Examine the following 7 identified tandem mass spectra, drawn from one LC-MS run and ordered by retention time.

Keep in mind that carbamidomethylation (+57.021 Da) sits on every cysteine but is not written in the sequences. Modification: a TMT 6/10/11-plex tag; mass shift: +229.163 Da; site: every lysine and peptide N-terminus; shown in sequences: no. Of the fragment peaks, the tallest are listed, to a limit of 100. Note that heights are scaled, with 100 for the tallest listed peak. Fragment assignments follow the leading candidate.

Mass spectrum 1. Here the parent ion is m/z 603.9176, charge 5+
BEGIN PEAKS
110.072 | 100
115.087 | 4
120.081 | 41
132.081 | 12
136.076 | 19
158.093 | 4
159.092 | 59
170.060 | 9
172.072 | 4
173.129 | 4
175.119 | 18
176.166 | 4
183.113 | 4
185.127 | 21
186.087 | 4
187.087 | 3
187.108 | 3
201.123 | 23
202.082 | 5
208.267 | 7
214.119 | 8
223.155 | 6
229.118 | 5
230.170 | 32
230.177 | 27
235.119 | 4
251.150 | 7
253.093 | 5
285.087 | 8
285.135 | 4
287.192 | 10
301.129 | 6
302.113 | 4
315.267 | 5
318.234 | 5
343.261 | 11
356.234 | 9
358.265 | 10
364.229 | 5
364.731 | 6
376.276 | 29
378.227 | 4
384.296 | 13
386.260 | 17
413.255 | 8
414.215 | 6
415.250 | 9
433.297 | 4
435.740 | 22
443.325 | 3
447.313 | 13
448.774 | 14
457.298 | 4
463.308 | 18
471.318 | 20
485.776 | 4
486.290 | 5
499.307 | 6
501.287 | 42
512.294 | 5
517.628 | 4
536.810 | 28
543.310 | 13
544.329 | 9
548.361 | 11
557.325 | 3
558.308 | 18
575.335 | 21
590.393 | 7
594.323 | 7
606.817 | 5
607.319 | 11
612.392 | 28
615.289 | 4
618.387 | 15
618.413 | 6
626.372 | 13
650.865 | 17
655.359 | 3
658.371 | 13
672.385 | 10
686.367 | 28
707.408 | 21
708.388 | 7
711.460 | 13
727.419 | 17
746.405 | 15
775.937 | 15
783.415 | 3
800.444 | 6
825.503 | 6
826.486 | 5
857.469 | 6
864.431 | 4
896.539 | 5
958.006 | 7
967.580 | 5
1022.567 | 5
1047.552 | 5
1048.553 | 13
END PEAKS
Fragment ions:
- 110.072: imm(H)
- 136.076: imm(Y)
- 158.093: y1-NH3
- 159.092: imm(W)
- 175.119: y1
- 230.170: whole tag
- 287.192: b1
- 358.265: a2
- 386.260: b2
- 414.215: internal-YHL
- 501.287: b3
- 512.294: y4
- 517.628: y13^3
- 536.810: y9^2
- 558.308: b4
- 594.323: y10^2
- 650.865: y11^2
- 658.371: a5
- 686.367: b5
- 707.408: y12^2
- 746.405: y6
- 775.937: y13^2
- 857.469: y14^2
- 958.006: y16^2
Best candidate: GVDGQWDLSNYHLLDLGRPHHSIR picked at isotope +1 (near certain)

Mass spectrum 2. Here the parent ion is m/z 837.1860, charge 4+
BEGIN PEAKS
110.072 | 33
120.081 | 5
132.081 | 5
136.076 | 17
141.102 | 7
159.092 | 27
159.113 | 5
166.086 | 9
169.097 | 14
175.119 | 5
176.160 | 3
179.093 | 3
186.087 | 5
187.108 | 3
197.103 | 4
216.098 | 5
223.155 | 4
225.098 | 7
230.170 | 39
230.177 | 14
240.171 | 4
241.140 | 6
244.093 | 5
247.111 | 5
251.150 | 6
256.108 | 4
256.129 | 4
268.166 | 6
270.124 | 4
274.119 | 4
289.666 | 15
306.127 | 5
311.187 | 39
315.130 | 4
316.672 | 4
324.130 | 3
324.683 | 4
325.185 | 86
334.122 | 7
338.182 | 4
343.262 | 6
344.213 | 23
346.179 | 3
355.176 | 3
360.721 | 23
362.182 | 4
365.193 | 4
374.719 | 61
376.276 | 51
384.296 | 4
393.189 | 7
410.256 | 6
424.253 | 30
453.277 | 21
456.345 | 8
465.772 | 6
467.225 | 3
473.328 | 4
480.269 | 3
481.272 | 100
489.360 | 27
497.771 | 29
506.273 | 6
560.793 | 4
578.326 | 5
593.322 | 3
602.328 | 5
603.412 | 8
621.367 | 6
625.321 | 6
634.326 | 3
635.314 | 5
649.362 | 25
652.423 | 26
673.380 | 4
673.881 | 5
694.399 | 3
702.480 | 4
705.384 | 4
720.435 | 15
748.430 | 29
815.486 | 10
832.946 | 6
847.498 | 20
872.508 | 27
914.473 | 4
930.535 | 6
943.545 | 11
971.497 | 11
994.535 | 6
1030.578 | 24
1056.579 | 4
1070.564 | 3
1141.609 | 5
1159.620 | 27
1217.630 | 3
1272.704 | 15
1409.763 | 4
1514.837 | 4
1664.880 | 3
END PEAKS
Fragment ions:
- 110.072: imm(H)
- 136.076: imm(Y)
- 141.102: internal-PA-CO
- 159.092: imm(W)
- 159.113: internal-SV-CO
- 169.097: internal-PA
- 186.087: internal-AN
- 187.108: internal-SV
- 197.103: internal-SH-CO
- 216.098: internal-SAG
- 223.155: internal-HL-CO
- 225.098: internal-SH
- 230.170: whole tag
- 241.140: b2^2
- 244.093: internal-NE
- 247.111: internal-VM[Oxidation]
- 251.150: internal-HL
- 256.108: internal-WS-H2O
- 256.129: internal-PAS
- 268.166: internal-PAV
- 274.119: internal-WS
- 289.666: b3^2
- 306.127: internal-M[Oxidation]W-CO
- 315.130: internal-ANE
- 316.672: b4-NH3^2
- 325.185: b4^2
- 334.122: internal-M[Oxidation]W
- 338.182: internal-SHL
- 344.213: b1
- 346.179: internal-VVM[Oxidation]
- 374.719: b5^2
- 376.276: y1
- 393.189: internal-PASH
- 424.253: b6^2
- 453.277: a2
- 467.225: internal-SHLE
- 481.272: b2
- 489.360: y2
- 497.771: b7^2
- 506.273: internal-PASHL
- 578.326: b3
- 621.367: a4
- 625.321: b9-H2O^2
- 634.326: b9^2
- 635.314: internal-PASHLE
- 649.362: b4
- 652.423: y3
- 705.384: y10^2
- 720.435: a5
- 748.430: b5
- 815.486: y4
- 832.946: y13^2
- 847.498: b6
- 872.508: y5
- 930.535: b7-CH4SO
- 943.545: y6
- 994.535: b7
- 1030.578: y7
- 1141.609: y8-H2O
- 1159.620: y8
- 1272.704: y9
- 1409.763: y10
- 1664.880: y13
Best candidate: NHPAVVM[Oxidation]WSVANEPASHLESAGYYLK picked at isotope +1 (near certain)

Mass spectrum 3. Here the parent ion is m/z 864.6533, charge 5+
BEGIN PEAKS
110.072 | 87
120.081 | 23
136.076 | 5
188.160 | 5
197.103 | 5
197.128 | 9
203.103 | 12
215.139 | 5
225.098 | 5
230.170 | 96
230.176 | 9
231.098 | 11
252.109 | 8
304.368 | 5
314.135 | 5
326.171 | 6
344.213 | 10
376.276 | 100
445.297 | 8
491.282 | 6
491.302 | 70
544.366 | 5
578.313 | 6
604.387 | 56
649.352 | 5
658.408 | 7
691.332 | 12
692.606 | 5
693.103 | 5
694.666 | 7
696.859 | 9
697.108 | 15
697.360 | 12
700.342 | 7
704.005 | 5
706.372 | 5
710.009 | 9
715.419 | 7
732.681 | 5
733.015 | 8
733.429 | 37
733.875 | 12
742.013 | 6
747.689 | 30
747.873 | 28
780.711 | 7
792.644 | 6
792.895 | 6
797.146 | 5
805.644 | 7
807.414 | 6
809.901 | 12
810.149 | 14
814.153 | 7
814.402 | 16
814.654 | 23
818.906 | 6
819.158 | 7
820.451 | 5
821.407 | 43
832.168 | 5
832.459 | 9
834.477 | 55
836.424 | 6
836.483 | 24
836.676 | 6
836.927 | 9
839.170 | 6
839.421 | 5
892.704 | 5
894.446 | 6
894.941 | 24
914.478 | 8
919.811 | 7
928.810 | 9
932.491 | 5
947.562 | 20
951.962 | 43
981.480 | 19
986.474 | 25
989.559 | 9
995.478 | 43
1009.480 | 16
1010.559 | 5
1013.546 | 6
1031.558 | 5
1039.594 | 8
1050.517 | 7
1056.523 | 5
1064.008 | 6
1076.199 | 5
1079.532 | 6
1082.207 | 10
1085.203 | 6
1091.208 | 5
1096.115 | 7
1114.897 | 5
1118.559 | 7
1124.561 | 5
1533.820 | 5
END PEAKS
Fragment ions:
- 110.072: imm(H)
- 120.081: imm(F)
- 197.103: internal-SH-CO
- 197.128: internal-LT-H2O
- 203.103: internal-TE-CO
- 215.139: internal-LT
- 225.098: internal-SH
- 230.170: whole tag
- 231.098: internal-TE
- 252.109: internal-HN
- 314.135: internal-PES
- 344.213: b1
- 376.276: y1
- 445.297: internal-SK
- 491.282: b2
- 491.302: y2
- 544.366: internal-VSK
- 578.313: b3
- 604.387: y3
- 649.352: b4
- 658.408: internal-NVSK
- 691.332: b11^2
- 706.372: b5
- 715.419: y4-H2O
- 733.429: y4
- 747.689: b18^3
- 747.873: b12^2
- 780.711: b19^3
- 807.414: b6
- 821.407: b13^2
- 834.477: y5
- 894.446: b7
- 894.941: b14^2
- 928.810: b21^3
- 947.562: y6
- 951.962: b15^2
- 981.480: a8
- 986.474: b16-H2O^2
- 989.559: y14^2
- 995.478: b16^2
- 1009.480: b8
- 1064.008: b17^2
- 1091.208: b26^3
- 1096.115: y16^2
- 1533.820: y12
Best candidate: NFSAGTSDRESIFFNSHNVSKPESSSVLTELDK picked at isotope +2 (near certain)

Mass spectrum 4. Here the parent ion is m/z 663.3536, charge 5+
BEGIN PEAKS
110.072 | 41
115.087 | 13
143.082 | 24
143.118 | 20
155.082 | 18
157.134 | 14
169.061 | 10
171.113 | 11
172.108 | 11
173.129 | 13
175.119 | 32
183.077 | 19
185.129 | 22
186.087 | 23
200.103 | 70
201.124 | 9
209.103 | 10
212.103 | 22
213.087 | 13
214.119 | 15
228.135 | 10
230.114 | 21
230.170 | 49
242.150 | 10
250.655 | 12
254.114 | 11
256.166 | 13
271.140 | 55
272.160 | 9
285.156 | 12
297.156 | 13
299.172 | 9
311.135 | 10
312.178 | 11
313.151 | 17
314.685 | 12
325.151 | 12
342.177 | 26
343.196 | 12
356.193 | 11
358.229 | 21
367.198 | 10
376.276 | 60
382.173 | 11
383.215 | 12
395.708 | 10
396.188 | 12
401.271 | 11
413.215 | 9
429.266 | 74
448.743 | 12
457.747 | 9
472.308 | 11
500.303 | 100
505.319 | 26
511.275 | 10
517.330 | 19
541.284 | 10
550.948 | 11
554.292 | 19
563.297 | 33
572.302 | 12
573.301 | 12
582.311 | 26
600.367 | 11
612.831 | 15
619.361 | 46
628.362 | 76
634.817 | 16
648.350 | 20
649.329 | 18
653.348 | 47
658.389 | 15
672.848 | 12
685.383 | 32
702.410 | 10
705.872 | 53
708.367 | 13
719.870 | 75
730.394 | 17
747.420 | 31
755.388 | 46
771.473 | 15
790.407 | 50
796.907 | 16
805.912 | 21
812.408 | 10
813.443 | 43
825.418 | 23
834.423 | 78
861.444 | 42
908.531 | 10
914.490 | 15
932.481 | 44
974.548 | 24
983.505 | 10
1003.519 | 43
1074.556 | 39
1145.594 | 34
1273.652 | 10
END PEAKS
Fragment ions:
- 110.072: imm(H)
- 175.119: y1
- 214.119: internal-AAA
- 230.170: whole tag
- 242.150: internal-VAA
- 256.166: internal-ALA
- 271.140: internal-AAQ
- 272.160: internal-TVA
- 285.156: internal-AAAA
- 312.178: y2
- 342.177: internal-AAAQ
- 343.196: internal-TVAA
- 358.229: b2
- 383.215: y3
- 395.708: y7^2
- 401.271: a3
- 429.266: b3
- 472.308: a4
- 500.303: b4
- 511.275: y4
- 573.301: y12^2
- 582.311: y5
- 600.367: a5
- 628.362: b5
- 653.348: y6
- 672.848: y14^2
- 685.383: b6
- 708.367: y15^2
- 790.407: y7
- 813.443: b7
- 861.444: y8
- 914.490: b8
- 932.481: y9
- 1003.519: y10
- 1074.556: y11
- 1145.594: y12
- 1273.652: y13
Best candidate: GAAAQGQTQTVAAQAQALAAQAAAAAHAAQAHR picked at isotope +2 (near certain)

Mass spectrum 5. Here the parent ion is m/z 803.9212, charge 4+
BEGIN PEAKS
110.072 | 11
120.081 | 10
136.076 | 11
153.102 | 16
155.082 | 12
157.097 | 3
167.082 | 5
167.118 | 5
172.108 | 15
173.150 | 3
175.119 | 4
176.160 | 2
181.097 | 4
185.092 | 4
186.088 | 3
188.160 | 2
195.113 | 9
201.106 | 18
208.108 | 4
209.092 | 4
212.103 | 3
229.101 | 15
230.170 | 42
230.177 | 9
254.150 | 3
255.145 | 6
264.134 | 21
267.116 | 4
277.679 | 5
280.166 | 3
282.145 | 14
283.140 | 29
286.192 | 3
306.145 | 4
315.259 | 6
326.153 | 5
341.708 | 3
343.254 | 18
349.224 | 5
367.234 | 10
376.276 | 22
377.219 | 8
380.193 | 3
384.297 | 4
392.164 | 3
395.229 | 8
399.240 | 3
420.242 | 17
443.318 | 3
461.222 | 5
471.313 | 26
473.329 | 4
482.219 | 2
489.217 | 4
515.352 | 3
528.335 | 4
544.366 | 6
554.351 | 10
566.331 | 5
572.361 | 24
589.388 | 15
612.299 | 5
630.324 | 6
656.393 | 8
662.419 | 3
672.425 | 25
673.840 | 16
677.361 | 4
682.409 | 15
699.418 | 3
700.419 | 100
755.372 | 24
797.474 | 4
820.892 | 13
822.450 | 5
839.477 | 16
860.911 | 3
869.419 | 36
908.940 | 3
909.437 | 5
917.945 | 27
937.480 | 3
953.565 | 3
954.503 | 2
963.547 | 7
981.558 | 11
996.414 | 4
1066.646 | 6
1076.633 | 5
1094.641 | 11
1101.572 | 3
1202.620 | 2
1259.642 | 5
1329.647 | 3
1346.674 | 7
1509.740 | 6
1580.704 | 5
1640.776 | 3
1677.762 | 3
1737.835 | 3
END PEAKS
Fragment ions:
- 120.081: imm(F)
- 136.076: imm(Y)
- 155.082: internal-PG
- 157.097: internal-PS-CO
- 167.082: internal-PS-H2O
- 167.118: internal-PP-CO
- 185.092: internal-PS
- 186.088: internal-GQ
- 195.113: internal-PP
- 201.106: internal-PM-CO
- 229.101: internal-PM
- 230.170: whole tag
- 264.134: internal-PPS-H2O
- 282.145: internal-PPS
- 283.140: internal-PGQ
- 306.145: internal-GTF
- 315.259: a1
- 326.153: internal-PPM
- 343.254: b1
- 376.276: y1
- 380.193: internal-PGQP
- 392.164: internal-PMY
- 395.229: internal-PPSL
- 420.242: y4^2
- 443.318: a2
- 471.313: b2
- 489.217: internal-PPMY
- 515.352: y2-NH3
- 544.366: a3
- 554.351: b3-H2O
- 572.361: b3
- 612.299: y13^3
- 630.324: y8^2
- 662.419: y3-NH3
- 672.425: a4
- 673.840: y9^2
- 682.409: b4-H2O
- 700.419: b4
- 755.372: y10^2
- 797.474: b5
- 820.892: y11^2
- 822.450: y4-NH3
- 839.477: y4
- 860.911: y12-NH3^2
- 869.419: y12^2
- 908.940: y13-H2O^2
- 909.437: y13-NH3^2
- 917.945: y13^2
- 937.480: y5-NH3
- 953.565: a7
- 954.503: y5
- 963.547: b7-H2O
- 981.558: b7
- 1066.646: a8
- 1076.633: b8-H2O
- 1094.641: b8
- 1101.572: y6
- 1202.620: y7
- 1259.642: y8
- 1329.647: y9-NH3
- 1346.674: y9
- 1509.740: y10
- 1640.776: y11
- 1737.835: y12
Best candidate: LQTQPPSLPGQPPMYSGTFDCFRK picked at isotope +2 (near certain)

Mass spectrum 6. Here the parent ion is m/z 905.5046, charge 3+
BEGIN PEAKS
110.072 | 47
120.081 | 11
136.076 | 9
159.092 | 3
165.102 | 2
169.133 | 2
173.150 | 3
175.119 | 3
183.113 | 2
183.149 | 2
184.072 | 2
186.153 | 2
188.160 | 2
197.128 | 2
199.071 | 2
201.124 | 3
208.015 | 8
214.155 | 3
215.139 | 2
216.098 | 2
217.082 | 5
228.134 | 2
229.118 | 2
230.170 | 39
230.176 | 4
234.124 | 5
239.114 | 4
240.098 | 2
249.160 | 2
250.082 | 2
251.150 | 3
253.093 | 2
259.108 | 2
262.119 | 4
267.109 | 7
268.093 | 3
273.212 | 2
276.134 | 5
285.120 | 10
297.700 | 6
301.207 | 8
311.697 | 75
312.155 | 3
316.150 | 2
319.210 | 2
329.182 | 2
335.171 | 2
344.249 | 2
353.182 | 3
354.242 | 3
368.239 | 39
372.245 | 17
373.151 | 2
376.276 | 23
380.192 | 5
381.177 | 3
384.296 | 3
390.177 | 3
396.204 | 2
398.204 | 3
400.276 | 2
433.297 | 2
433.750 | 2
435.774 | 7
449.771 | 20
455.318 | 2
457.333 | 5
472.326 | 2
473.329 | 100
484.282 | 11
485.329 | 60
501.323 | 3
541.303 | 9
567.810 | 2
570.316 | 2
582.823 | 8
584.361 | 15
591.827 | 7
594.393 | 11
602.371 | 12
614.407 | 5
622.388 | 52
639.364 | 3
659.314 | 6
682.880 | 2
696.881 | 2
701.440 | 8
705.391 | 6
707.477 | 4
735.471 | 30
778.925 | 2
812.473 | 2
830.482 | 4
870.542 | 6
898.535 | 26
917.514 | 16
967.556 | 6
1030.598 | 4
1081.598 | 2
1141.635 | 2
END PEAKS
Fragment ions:
- 110.072: imm(H)
- 120.081: imm(F)
- 136.076: imm(Y)
- 183.113: internal-IS-H2O
- 184.072: internal-S[Dehydrated]N
- 197.128: internal-TL-H2O
- 199.071: internal-SE-H2O
- 201.124: internal-IS
- 215.139: internal-TL
- 216.098: internal-NT
- 217.082: internal-SE
- 228.134: internal-LN
- 229.118: internal-EV
- 230.170: whole tag
- 234.124: internal-NF-CO
- 251.150: internal-LH
- 262.119: internal-NF
- 267.109: internal-S[Dehydrated]NT-H2O
- 273.212: a1
- 276.134: internal-FQ
- 285.120: internal-S[Dehydrated]NT
- 301.207: b1
- 311.697: b4^2
- 316.150: internal-SEV
- 329.182: internal-NTL
- 344.249: a2
- 368.239: b5^2
- 372.245: b2
- 376.276: y1
- 390.177: internal-NFQ
- 398.204: internal-S[Dehydrated]NTL
- 449.771: b6^2
- 455.318: y2-H2O
- 457.333: a3
- 473.329: y2
- 484.282: b7^2
- 485.329: b3
- 541.303: b8^2
- 582.823: b9-H2O^2
- 584.361: y3-H2O
- 591.827: b9^2
- 594.393: a4
- 602.371: y3
- 622.388: b4
- 639.364: b10-H2O^2
- 696.881: b11-NH3^2
- 701.440: y4
- 705.391: b11^2
- 707.477: a5
- 735.471: b5
- 778.925: b12^2
- 812.473: y5-H2O
- 830.482: y5
- 870.542: a6
- 898.535: b6
- 917.514: y6
- 967.556: b7
- 1030.598: y7
- 1081.598: b8
- 1141.635: y8-NH3
Best candidate: AALHLYS[Dehydrated]NTLNFQISEVEPK (very likely)

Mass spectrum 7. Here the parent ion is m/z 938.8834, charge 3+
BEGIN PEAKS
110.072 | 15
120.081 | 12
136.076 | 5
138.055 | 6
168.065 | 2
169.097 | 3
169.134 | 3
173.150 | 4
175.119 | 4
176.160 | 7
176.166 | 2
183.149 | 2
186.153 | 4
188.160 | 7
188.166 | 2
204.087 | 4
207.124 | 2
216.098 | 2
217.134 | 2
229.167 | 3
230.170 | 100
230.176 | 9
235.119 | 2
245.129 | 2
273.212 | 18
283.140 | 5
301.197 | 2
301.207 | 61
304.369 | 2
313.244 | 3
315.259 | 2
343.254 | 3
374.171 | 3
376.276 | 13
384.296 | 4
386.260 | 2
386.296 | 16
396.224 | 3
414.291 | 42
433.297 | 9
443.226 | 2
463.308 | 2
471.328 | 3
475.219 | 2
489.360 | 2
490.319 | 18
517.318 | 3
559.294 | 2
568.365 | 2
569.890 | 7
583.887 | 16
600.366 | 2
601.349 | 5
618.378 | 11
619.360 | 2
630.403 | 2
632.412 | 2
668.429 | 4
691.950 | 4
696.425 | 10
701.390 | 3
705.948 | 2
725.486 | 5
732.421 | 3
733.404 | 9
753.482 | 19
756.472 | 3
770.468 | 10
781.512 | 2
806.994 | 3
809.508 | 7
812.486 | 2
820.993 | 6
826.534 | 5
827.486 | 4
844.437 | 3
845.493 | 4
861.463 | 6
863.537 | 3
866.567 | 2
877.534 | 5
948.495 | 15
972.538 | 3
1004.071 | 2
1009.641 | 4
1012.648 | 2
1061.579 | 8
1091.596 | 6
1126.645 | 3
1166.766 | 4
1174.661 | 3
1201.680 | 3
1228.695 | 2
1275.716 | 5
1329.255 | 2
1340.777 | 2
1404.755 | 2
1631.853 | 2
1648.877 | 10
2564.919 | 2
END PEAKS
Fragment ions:
- 120.081: imm(F)
- 216.098: internal-SQ
- 217.134: internal-PF-CO
- 230.170: whole tag
- 245.129: internal-PF
- 273.212: a1
- 283.140: internal-PGQ
- 301.207: b1
- 374.171: internal-PFE
- 376.276: y1
- 386.296: a2
- 396.224: internal-LPGQ
- 414.291: b2
- 433.297: y2
- 475.219: internal-PFET
- 490.319: y3
- 568.365: b4
- 583.887: b7^2
- 600.366: y4-H2O
- 601.349: y4-NH3
- 618.378: y4
- 632.412: b8^2
- 668.429: a5
- 696.425: b5
- 701.390: internal-PFETLL
- 705.948: b9^2
- 733.404: y5
- 753.482: internal-PGQLK
- 770.468: b10^2
- 781.512: a6
- 809.508: b6
- 812.486: b11-NH3^2
- 820.993: b11^2
- 844.437: y6-NH3
- 861.463: y6
- 877.534: b12^2
- 948.495: y7
- 1061.579: y8
- 1166.766: b7
- 1174.661: y9
- 1275.716: y10
- 1404.755: y11
- 1631.853: y13-NH3
- 1648.877: y13
Best candidate: ALPGQLKPFETLLSQN[Deamidated]QGGK (very likely)

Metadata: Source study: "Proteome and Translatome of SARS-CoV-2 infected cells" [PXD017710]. Sample species: Homo sapiens. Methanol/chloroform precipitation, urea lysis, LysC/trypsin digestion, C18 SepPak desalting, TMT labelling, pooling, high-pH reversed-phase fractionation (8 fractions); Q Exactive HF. Conditions of this sample: run type: fraction series; material: cells; fraction: 7. Peptides were generated by digestion with trypsin. Tandem mass spectra were obtained on Q Exactive HF by means of HCD fragmentation.